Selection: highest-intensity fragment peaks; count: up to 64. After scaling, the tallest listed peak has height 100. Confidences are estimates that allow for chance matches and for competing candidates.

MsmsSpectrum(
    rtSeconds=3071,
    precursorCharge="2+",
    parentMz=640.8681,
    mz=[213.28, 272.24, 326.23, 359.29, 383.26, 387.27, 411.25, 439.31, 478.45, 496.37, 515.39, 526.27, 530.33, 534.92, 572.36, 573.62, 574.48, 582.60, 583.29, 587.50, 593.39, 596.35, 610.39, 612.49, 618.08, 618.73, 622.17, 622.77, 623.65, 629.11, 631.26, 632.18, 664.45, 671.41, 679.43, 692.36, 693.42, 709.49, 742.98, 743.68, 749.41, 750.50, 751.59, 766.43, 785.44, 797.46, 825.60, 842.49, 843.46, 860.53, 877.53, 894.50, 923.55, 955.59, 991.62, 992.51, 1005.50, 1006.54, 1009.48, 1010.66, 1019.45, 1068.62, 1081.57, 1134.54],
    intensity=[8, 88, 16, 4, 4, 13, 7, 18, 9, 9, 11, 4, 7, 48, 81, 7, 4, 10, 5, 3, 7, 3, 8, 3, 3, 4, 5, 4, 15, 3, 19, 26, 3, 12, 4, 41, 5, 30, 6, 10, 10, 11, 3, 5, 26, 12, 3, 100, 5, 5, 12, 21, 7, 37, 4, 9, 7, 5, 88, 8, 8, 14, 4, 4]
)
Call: VILIGNVGQDPR
Probability correct: 0.99
PTMs: none
Cleavages seen: 9 of 11
From protein: Single-stranded DNA-binding protein (ssb, Q8A7M7)
Location: 6-17
Taxon: Bacteroides thetaiotaomicron
Annotated peaks: b2+ = 213.28, y2+ = 272.24, b3+ = 326.23, y3+ = 387.27, b4+ = 439.31, b5-H2O+ or y9++ = 478.45, b5+ = 496.37, y4+ = 515.39, y10++ = 534.92, y5+ = 572.36, b6-NH3+ = 593.39, b6+ = 610.39, parent-H2O++ = 632.18, y6+ = 671.41, b7+ = 709.49, b8-NH3+ = 749.41, b8+ = 766.43, y7+ = 785.44, y8+ = 842.49, y8+ isotope = 843.46, b9-NH3+ = 877.53, b9+ = 894.50, y9+ = 955.59, b10-H2O+ = 991.62, b10-NH3+ = 992.51, b10+ = 1009.48, b10+ isotope = 1010.66, y10+ = 1068.62

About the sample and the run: The sample derives from Bacteroides thetaiotaomicron. Conditions of this sample: strain: 3731. The digestion used trypsin. Data were collected with CID fragmentation on LTQ Orbitrap Classic. Low-resolution MS/MS; allow 0.5 m/z on fragment masses.